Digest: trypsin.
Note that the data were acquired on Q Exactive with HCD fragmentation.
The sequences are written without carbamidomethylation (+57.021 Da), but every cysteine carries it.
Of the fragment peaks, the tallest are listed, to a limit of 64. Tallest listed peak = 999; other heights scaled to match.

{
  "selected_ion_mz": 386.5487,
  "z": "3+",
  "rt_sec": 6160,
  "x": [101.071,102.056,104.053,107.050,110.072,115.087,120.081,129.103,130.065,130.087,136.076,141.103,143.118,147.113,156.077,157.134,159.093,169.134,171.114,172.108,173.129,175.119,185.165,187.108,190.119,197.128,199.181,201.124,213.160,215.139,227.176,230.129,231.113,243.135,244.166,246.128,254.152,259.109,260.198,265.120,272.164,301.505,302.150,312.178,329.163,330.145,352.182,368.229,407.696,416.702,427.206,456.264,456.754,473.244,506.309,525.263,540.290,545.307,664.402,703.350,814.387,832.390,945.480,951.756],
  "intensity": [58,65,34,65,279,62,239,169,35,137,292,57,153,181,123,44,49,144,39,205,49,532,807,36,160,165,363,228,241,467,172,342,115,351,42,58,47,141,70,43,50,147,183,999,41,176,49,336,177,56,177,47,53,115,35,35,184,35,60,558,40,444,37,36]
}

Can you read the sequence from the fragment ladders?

The precursor's neutral mass is 1156.624 Da, given m/z 386.5487 and charge 3+.

We read the y series from the C-terminus, starting from water plus a proton (19.018):
y1 175.119: +156.101 = R
y2 312.178: +137.059 = H
y3 427.206: +115.028 = D
y4 540.290: +113.084 = L/I
y5 703.350: +163.060 = Y
y6 832.390: +129.040 = E
y7 945.480: +113.090 = L/I
From the end of the y ladder to the whole peptide (MH+): 212.15 = a gap that could be L/I + V

That gives [212.15 Da]LEYLDHR; these steps do not settle the rest. L stands for leucine or isoleucine, which have the same mass.

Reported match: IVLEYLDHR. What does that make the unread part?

212.15 = IV (calculated 212.152)
Calculated mass 1156.624 Da; observed 1156.624 Da.

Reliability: 99%
Ions assigned:
y2	312.18
a2	185.17
y5	703.35
y1	175.12
LE-CO internal	215.14
y6	832.39
LE internal	243.14
imm Y	136.08
imm H	110.07
b2	213.16
y4	540.29
y6-H2O²⁺	407.70
y3	427.21
y7²⁺	473.24
imm E	102.06
y6²⁺	416.70
y5²⁺	352.18
y6-H2O	814.39
y7	945.48